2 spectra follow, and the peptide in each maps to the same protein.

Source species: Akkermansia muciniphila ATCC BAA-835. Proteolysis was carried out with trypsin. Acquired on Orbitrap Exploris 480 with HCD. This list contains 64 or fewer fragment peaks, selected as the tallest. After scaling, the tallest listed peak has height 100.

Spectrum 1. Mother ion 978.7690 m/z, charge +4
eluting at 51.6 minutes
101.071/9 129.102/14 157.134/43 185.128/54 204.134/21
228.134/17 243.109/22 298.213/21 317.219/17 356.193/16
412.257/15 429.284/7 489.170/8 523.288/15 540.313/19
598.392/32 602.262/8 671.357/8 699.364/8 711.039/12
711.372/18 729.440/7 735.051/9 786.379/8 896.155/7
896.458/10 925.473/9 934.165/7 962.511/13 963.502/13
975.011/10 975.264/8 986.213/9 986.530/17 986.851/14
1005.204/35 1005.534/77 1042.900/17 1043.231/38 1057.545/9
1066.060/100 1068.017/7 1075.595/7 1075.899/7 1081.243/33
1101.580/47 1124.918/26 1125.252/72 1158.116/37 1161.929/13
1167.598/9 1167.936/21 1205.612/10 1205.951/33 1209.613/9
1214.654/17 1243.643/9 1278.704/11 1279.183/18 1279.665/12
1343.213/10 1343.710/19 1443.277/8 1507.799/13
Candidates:
* ALLNQMDLGASLEQLLAPGKANSFRDSENVMPALLGK | 99%
Peak assignments:
101.071/9(imm Q) 129.102/14(y1-H2O) 157.134/43(a2) 185.128/54(b2) 204.134/21(y2)
228.134/17(internal LN) 243.109/22(internal NQ) 298.213/21(b3) 317.219/17(y3) 356.193/16(internal LNQ)
412.257/15(b4) 429.284/7(?) 489.170/8(?) 523.288/15(b5-NH3) 540.313/19(b5)
598.392/32(y6) 602.262/8(?) 671.357/8(b6) 699.364/8(?) 711.039/12(y20^3)
711.372/18(y20^3+i) 729.440/7(y7) 735.051/9(?) 786.379/8(b7) 896.155/7(?)
896.458/10(?) 925.473/9(?) 934.165/7(?) 962.511/13(y27^3) 963.502/13(?)
975.011/10(?) 975.264/8(?) 986.213/9(?) 986.530/17(?) 986.851/14(?)
1005.204/35(y29^3) 1005.534/77(y29^3+i) 1042.900/17(y30^3) 1043.231/38(y30^3+i) 1057.545/9(y20-NH3^2)
1066.060/100(y20^2) 1068.017/7(?) 1075.595/7(?) 1075.899/7(?) 1081.243/33(y31^3)
1101.580/47(y21^2) 1124.918/26(y32^3) 1125.252/72(y32^3+i) 1158.116/37(y22^2) 1161.929/13(?)
1167.598/9(y33^3) 1167.936/21(y33^3+i) 1205.612/10(y34^3) 1205.951/33(y34^3+i) 1209.613/9(b12-H2O)
1214.654/17(y23^2) 1243.643/9(?) 1278.704/11(y24^2) 1279.183/18(?) 1279.665/12(?)
1343.213/10(y25^2) 1343.710/19(y25^2+i) 1443.277/8(y27^2) 1507.799/13(?)

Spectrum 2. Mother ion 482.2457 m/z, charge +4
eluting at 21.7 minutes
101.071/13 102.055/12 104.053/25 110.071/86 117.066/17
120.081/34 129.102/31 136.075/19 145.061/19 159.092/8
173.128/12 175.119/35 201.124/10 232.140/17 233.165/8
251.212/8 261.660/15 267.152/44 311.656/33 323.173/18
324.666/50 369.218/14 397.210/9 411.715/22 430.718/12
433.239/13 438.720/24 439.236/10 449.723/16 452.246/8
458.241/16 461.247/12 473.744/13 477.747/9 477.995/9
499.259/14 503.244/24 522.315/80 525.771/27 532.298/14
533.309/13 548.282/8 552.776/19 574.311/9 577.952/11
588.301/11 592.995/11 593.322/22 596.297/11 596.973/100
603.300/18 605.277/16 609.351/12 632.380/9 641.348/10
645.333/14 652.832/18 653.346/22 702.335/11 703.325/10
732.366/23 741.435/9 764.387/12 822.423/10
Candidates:
* HGVRGDVTVELDDCVRR | 99%
Peak assignments:
101.071/13(?) 102.055/12(imm E) 104.053/25(?) 110.071/86(imm H) 117.066/17(?)
120.081/34(?) 129.102/31(?) 136.075/19(?) 145.061/19(?) 159.092/8(?)
173.128/12(internal VT-CO) 175.119/35(y1) 201.124/10(internal VT) 232.140/17(?) 233.165/8(?)
251.212/8(?) 261.660/15(?) 267.152/44(y4^2) 311.656/33(b6^2) 323.173/18(?)
324.666/50(y5^2) 369.218/14(?) 397.210/9(?) 411.715/22(b8^2) 430.718/12(?)
433.239/13(?) 438.720/24(y7^2) 439.236/10(?) 449.723/16(?) 452.246/8(b9-H2O^2)
458.241/16(?) 461.247/12(b9^2) 473.744/13(?) 477.747/9(p-H2O^4) 477.995/9(p-NH3^4)
499.259/14(?) 503.244/24(y8^2) 522.315/80(?) 525.771/27(b10^2) 532.298/14(?)
533.309/13(?) 548.282/8(?) 552.776/19(y9^2) 574.311/9(?) 577.952/11(?)
588.301/11(?) 592.995/11(?) 593.322/22(?) 596.297/11(?) 596.973/100(y16^3)
603.300/18(y10^2) 605.277/16(b6-NH3) 609.351/12(?) 632.380/9(?) 641.348/10(?)
645.333/14(?) 652.832/18(y11^2) 653.346/22(?) 702.335/11(?) 703.325/10(?)
732.366/23(?) 741.435/9(?) 764.387/12(?) 822.423/10(b8)

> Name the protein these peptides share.
Sulfatase (Amuc_0121, B2ULS2).

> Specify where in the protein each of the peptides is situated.
HGVRGDVTVELDDCVRR (293-309), ALLNQMDLGASLEQLLAPGKANSFRDSENVMPALLGK (388-424).

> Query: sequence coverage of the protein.
The covered part amounts to 54 of 526 residues (10%).